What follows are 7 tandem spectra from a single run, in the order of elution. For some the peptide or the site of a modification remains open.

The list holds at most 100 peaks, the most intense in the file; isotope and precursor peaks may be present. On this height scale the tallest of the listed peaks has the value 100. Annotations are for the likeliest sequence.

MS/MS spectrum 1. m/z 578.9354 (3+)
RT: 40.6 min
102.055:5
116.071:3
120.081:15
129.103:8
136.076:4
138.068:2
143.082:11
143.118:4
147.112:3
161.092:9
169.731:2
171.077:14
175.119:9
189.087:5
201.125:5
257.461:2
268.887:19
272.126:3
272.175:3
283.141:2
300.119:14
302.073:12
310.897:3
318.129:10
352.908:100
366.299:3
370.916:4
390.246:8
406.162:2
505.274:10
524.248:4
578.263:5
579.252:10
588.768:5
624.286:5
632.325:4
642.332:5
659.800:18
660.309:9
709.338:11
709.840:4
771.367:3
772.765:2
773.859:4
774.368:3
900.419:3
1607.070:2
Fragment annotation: y1 +R = 175.119 | y3 +SK = 390.246 | y4 +N[+0.9840] = 505.274 | y5 +H = 642.332 | y7 +EE = 900.419 | y8++ +F = 524.248 | y9++ +E = 588.768 | y10++ +A = 624.286 | y11++ +A = 659.800 | y12++ +V = 709.338 | y13++ +E = 773.859 | b2 +ST = 189.087 | b3 +E = 318.129 | b2-H2O = 171.077 | b3-H2O = 300.119 | a2 = 161.092 | internal AA = 143.082 | internal AAE = 272.126 | internal EFE = 406.162 | imm(E) = 102.055 | imm(F) = 120.081 | y12++ M+1 = 709.840 | y13++ M+1 = 774.368
Peptide call: STEVAAEFEEHN[+0.9840]SKR (confidence 0.99)
Error: -0.7 ppm
Matched intensity: 45%

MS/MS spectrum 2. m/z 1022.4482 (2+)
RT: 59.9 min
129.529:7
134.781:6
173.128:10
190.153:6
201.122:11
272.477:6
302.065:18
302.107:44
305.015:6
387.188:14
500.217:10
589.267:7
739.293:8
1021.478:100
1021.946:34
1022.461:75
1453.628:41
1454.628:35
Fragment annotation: y12 = 1453.628 | b2 +SL = 201.122 | b4 +AD = 387.188 | b6 +MA = 589.267 | b5-H2O = 500.217 | a2 = 173.128 | y12 M+1 = 1454.628
Peptide call: SLADMAPDEAAKYC[+57.0215]EENK via the M+2 peak (confidence 0.60)

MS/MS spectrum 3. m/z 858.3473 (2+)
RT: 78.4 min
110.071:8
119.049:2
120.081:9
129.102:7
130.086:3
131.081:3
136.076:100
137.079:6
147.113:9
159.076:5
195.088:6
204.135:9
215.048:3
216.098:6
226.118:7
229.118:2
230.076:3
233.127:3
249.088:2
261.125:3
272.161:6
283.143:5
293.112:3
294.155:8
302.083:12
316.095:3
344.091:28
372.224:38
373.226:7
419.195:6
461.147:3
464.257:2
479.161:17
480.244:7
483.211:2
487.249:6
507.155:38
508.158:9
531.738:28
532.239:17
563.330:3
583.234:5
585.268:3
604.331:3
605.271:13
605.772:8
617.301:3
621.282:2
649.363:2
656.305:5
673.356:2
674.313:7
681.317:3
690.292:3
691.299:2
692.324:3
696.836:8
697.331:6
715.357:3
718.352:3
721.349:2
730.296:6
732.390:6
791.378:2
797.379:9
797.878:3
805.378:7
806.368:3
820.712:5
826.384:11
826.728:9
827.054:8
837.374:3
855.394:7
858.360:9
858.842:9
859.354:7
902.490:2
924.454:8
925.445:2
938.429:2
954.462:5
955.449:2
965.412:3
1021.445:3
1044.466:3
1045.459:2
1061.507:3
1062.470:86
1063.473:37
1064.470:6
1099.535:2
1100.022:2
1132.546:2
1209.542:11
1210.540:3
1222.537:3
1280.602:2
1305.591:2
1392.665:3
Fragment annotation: y1 +K = 147.113 | y2 +G = 204.135 | y4 +FE = 480.244 | y5 +H = 617.301 | y6 +T = 718.352 | y7 +S = 805.378 | y8 +C[+57.0215] = 965.412 | y8++ = 483.211 | y9 +P = 1062.470 | y9++ = 531.738 | y10 +F = 1209.542 | y10++ = 605.271 | b2 +C[+39.9949]A = 215.048 | b3 +E = 344.091 | b4 +Y = 507.155 | y1-H2O = 129.102 | y1-NH3 = 130.086 | y9-H2O = 1044.466 | a3 = 316.095 | a4 = 479.161 | internal EY = 293.112 | internal PC[+57.0215]STHF = 730.296 | imm(H) = 110.071 | imm(F) = 120.081 | imm(Y) = 136.076 | imm(Y) M+1 = 137.079 | b4 M+1 = 508.158 | y9++ M+1 = 532.239 | y10++ M+1 = 605.772 | y9 M+1 = 1063.473 | y9 M+2 = 1064.470 | y10 M+1 = 1210.540
Peptide call: C[+39.9949]AEYFPC[+57.0215]STHFEGK (confidence 0.75)

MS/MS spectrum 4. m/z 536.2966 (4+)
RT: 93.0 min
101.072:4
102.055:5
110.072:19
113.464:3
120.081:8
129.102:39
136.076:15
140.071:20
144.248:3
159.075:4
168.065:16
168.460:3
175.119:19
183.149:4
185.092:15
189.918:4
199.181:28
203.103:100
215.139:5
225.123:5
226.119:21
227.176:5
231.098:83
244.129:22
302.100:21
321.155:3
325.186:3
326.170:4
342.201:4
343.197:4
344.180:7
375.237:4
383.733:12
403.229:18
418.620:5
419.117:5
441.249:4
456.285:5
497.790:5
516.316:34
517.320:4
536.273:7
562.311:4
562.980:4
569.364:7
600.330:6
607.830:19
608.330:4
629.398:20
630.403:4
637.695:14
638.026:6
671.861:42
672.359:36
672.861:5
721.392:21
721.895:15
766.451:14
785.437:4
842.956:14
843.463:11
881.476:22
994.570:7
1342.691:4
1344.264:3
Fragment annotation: y1 +R = 175.119 | y3 +VE = 403.229 | y4 +I = 516.316 | y5 +L = 629.398 | y6 +H = 766.451 | y6++ = 383.733 | y7 +D = 881.476 | y7++ = 441.249 | y8 +L = 994.570 | y8++ = 497.790 | y10++ +GY = 607.830 | y12 +GA = 1342.691 | y12++ = 671.861 | y13++ +V = 721.392 | y14++ +K = 785.437 | y15++ +D = 842.956 | y15+++ = 562.311 | y17+++ +LI = 637.695 | b2 +TE = 231.098 | b3 +L = 344.180 | b3-H2O = 326.170 | a2 = 203.103 | internal LI-CO = 199.181 | internal LI = 227.176 | internal DK = 244.129 | internal LID = 342.201 | internal DKV = 343.197 | internal IDKV = 456.285 | imm(E) = 102.055 | imm(H) = 110.072 | imm(Y) = 136.076 | y4 M+1 = 517.320 | y10++ M+1 = 608.330 | y5 M+1 = 630.403 | y17+++ M+1 = 638.026 | y12++ M+1 = 672.359 | y12++ M+2 = 672.861 | y13++ M+1 = 721.895 | y15++ M+1 = 843.463
Peptide call: TELIDKVGAGYLDHLIVER via the M+1 peak (confidence 0.99)
Matched intensity: 75%

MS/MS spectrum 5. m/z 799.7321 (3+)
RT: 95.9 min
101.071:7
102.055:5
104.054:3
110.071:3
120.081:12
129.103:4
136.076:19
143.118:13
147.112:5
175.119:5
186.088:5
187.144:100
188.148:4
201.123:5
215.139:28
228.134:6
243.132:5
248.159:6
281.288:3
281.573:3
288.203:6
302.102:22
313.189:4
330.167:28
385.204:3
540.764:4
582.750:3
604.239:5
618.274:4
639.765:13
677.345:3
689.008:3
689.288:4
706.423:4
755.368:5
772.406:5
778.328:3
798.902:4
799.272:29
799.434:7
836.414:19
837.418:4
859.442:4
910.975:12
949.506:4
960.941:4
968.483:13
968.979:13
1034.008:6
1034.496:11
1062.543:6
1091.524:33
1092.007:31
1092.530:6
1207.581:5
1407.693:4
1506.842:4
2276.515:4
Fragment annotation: y1 +R = 175.119 | y2 +L = 288.203 | y17++ = 910.975 | y18++ +D = 968.483 | y19++ +M = 1034.008 | y20++ +D = 1091.524 | b2 +TL = 215.139 | b3 +D = 330.167 | y7-H2O = 859.442 | a2 = 187.144 | internal SL = 201.123 | internal GGI = 228.134 | internal IE = 243.132 | imm(E) = 102.055 | imm(M) = 104.054 | a2 M+1 = 188.148 | y18++ M+1 = 968.979
Peptide call: TLDMDSGGIVSLSDKEMSIELR via the M+1 peak (confidence 0.90)
Matched intensity: 48%

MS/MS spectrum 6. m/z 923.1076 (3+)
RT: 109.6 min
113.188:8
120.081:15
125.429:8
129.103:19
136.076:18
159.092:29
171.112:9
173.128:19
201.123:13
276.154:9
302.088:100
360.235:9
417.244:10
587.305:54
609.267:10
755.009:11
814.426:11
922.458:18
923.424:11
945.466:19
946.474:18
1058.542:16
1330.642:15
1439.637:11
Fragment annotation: y2 +EK = 276.154 | y5 +PVD = 587.305 | y7 +NL = 814.426 | y8 +M = 945.466 | y9 +I = 1058.542 | y1-H2O = 129.103 | b11-H2O++ = 609.267 | internal SI-CO = 173.128 | internal SI = 201.123 | imm(Y) = 136.076 | imm(W) = 159.092 | y8 M+1 = 946.474
Peptide call: ENGAEKPMQYSISSWIMNLPVDEK via the M+1 peak (confidence 0.40); else EN[+0.9840]GAEKPMQYSISSWIMNLPVDEK (confidence 0.20)
The extra dalton could be deamidation or an isotope peak.

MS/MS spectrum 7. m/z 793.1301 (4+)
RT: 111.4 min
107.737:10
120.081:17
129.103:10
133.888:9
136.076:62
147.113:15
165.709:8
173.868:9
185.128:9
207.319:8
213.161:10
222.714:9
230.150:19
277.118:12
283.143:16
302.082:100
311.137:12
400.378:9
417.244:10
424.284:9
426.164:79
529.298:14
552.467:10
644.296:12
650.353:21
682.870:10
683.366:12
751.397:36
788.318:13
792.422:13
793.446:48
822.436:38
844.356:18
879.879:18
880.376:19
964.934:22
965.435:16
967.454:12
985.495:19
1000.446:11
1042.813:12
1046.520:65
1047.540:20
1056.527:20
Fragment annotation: y1 +K = 147.113 | y6 = 650.353 | y7 +T = 751.397 | y8 +A = 822.436 | y9 +Y = 985.495 | y10 +A = 1056.527 | b15++ = 844.356 | b16++ +A = 879.879 | b18++ +IG = 964.934 | b19++ +A = 1000.446 | y1-H2O = 129.103 | imm(F) = 120.081 | imm(Y) = 136.076 | b16++ M+1 = 880.376 | b18++ M+1 = 965.435
Peptide call: VFGC[+57.0215]HSSSVHEEAM[+15.9949]LAIGALAYATGAEFVK via the M+1 peak (confidence 0.90)
Matched intensity: 37%

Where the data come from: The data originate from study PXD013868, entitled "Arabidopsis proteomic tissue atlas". organism=Arabidopsis thaliana. Sample conditions: strain: Columbia-0; genotype: wild type. Proteolysis: trypsin. The fragmentation method was HCD, and the measurements were made on Q Exactive HF.